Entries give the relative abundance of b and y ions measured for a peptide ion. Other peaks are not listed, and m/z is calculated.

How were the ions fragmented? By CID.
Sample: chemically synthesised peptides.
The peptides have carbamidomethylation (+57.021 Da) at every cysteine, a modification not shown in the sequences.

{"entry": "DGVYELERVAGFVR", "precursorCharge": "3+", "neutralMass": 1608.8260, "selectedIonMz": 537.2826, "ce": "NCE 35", "mz": [272.12,275.16,402.75,421.26,435.19,467.27,478.28,481.73,523.81,549.31,564.23,566.79,588.33,595.30,648.38,669.86,677.31,719.40,962.46], "rel": [12,1,4,3,3,5,29,20,8,16,2,14,14,3,4,100,1,5,2], "annotation": ["b3","y5^2+","y7^2+","y3","b4","y8^2+","y4","b8^2+","y9^2+","y5","b5","b10^2+","y10^2+","b11^2+","y6","y11^2+","b6","y12^2+","b8"]}

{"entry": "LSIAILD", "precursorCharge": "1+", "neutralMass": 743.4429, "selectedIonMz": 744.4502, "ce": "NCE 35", "mz": [247.13,314.21,360.21,385.24,431.25,498.33,544.33,611.41,631.37], "rel": [1,3,7,40,6,100,17,78,3], "annotation": ["y2","b3","y3","b4","y4","b5","y5","b6","y6"]}

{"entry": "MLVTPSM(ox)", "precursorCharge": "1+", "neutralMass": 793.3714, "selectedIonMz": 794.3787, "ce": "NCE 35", "mz": [253.09,344.20,350.14,445.25,451.19,542.30,550.25,629.33,663.34], "rel": [4,3,100,4,47,2,6,13,2], "annotation": ["y2","b3","y3","b4","y4","b5","y5","b6","y6"]}

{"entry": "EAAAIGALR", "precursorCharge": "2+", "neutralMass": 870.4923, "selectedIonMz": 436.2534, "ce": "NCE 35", "mz": [175.12,201.09,272.12,288.20,336.21,343.16,359.24,416.26,456.25,529.35,600.38,671.42], "rel": [3,2,2,9,2,4,5,100,8,27,5,4], "annotation": ["y1","b2","b3","y2","y7^2+","b4","y3","y4","b5","y5","y6","y7"]}

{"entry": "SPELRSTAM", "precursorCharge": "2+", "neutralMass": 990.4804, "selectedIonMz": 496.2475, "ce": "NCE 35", "mz": [150.06,185.09,221.10,292.16,314.13,322.14,335.68,386.20,404.21,409.18,421.72,427.22,452.73,565.28,583.32,670.35,678.36,771.40,807.40,842.44,904.46], "rel": [22,19,26,1,22,2,2,11,26,14,83,15,71,44,29,8,39,50,49,100,1], "annotation": ["y1","b2","y2","b5^2+","b3","y3","b6^2+","b7^2+","y7^2+","y4","b8^2+","b4","y8^2+","y5","b5","b6","y6","b7","y7","b8","y8"]}

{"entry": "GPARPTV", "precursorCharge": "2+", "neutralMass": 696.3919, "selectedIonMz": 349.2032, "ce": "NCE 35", "mz": [118.09,155.08,219.13,226.12,240.14,272.17,290.66,316.19,320.69,382.22,472.29,479.27,543.32,580.32], "rel": [12,32,3,13,1,4,31,42,36,41,28,6,100,37], "annotation": ["y1","b2","y2","b3","b5^2+","y5^2+","b6^2+","y3","y6^2+","b4","y4","b5","y5","b6"]}

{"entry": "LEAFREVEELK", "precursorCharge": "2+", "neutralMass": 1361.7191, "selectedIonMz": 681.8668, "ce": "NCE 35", "mz": [243.13,260.20,314.17,389.24,423.23,451.75,487.75,518.28,525.28,552.27,560.80,608.81,617.35,625.32,746.39,845.45,902.49,974.49,1049.56,1103.54,1120.60,1216.62], "rel": [8,20,2,13,2,2,6,8,5,14,67,5,27,8,17,20,4,53,3,100,9,70], "annotation": ["b2","y2","b3","y3","b7^2+","y7^2+","b8^2+","y4","y8^2+","b9^2+","y9^2+","b10^2+","y5","y10^2+","y6","b7","y7","b8","y8","b9","y9","b10"]}

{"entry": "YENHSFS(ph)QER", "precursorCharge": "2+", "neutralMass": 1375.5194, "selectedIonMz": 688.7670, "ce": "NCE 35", "mz": [293.11,304.16,373.65,389.66,407.16,432.22,473.16,485.69,542.71,544.22,599.22,601.71,607.24,631.25,746.29,778.32,833.32,970.38,1084.42,1202.42], "rel": [5,3,1,2,3,10,1,4,30,11,5,5,5,100,3,5,10,5,2,4], "annotation": ["b2","y2","y5^2+","b6^2+","b3","y3","b7^2+","y7^2+","y8^2+","b4","y4","b9^2+","y9^2+","b5","y5","b6","y6","y7","y8","b9"]}